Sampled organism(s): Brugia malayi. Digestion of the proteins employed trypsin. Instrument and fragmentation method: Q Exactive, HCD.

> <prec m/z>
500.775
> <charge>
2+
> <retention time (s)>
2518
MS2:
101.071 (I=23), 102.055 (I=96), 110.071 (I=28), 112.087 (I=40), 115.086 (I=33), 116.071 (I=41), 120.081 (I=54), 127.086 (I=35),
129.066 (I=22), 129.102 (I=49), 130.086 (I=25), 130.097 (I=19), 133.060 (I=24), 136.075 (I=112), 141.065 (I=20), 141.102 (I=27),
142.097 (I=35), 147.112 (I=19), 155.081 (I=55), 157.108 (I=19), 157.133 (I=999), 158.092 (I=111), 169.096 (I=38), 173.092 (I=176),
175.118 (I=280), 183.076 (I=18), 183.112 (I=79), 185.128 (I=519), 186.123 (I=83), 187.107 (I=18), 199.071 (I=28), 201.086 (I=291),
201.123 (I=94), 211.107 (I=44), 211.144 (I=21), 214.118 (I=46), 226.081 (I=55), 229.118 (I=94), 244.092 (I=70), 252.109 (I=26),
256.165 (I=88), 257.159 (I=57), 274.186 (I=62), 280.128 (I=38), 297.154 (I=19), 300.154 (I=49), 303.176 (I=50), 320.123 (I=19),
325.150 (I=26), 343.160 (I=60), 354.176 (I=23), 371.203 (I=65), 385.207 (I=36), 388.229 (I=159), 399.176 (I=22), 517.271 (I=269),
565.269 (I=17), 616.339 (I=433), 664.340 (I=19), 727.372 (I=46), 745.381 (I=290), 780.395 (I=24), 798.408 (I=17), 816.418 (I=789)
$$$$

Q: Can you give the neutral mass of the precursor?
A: M = (m/z − 1.00728) × 2 = 999.535 Da.

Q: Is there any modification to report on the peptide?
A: No.

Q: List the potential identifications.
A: {"ALAEVENVR": 0.99}

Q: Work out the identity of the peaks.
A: immonium E 102.055 | immonium R-NH3 112.087 | y1-H2O 157.108 | a2 157.133 | y1-NH3 158.092 | int AE-CO 173.092 | y1 175.118 | int AE-H2O 183.076 | b2 185.128 | int NV-CO 186.123 | int AE 201.086 | int EV-CO 201.123 | int EV-H2O 211.107 | int NV 214.118 | int EN-H2O 226.081 | int EV 229.118 | int EN 244.092 | b3 256.165 | y2-NH3 257.159 | y2 274.186 | int AEV 300.154 | int VEN-H2O 325.150 | int VEN 343.160 | y3-NH3 371.203 | b4 385.207 | y3 388.229 | y4 517.271 | y5 616.339 | y6 745.381 | y7-H2O 798.408 | y7 816.418

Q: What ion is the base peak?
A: Peak m/z 157.133 -> a2: the first 2 residues (AL), charge 1+, minus CO.

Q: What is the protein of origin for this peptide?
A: GrpE protein homolog (Bm2566, A0A0H5S2D7), residues 122 to 130.

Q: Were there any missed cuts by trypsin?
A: No missed sites.

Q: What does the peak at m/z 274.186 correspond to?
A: The ion at m/z 274.186 is y2, corresponding to the last 2 residues (VR), charge 1+.